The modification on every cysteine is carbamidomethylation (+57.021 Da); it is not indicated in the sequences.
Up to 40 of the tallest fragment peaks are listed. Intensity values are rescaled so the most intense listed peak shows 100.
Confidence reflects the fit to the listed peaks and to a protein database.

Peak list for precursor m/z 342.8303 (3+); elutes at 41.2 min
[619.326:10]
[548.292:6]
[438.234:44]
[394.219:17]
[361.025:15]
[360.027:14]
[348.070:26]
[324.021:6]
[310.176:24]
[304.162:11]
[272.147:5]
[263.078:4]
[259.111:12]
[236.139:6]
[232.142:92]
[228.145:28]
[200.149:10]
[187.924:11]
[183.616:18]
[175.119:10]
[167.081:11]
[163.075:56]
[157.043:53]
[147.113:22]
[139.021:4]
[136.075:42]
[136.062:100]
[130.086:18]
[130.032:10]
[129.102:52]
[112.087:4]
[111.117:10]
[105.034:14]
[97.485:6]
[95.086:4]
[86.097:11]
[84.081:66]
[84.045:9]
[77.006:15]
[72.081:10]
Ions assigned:
- 147.11: y1
- 310.18: y2
- 438.23: y4
- 228.15: b2
- 129.10: y1-H2O
- 130.09: y1-NH3
- 394.22: b4-H3PO4
- 548.29: b6-H3PO4
- 619.33: b7-H3PO4
- 200.15: a2
- 84.08: K-NH3 immonium
- 112.09: R-NH3 immonium
- 136.08: Y immonium
Candidate: RAPS[+79.9663]PGAYK
Match confidence: 0.99
Modified residues: phosphorylation on S4
Molecular formula: C42H68N13O15P
Monoisotopic mass: 1025.4695 Da
Mass error: -0.5 ppm
Intensity explained: 39%
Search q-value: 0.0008
Neutral mass: 1025.469 Da
Order taken from the database: R1-A2, P3-P5, G6-A7

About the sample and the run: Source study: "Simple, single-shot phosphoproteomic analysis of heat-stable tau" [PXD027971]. Organisms in this study: Macaca mulatta and Rattus norvegicus. Sample conditions: material: dorsolateral prefrontal cortex; time: 15.5 years of age; age group: young; extract: heat-stable fraction, TiO2 phosphopeptide enrichment. Proteins were digested with trypsin. For these measurements the instrument was Q Exactive.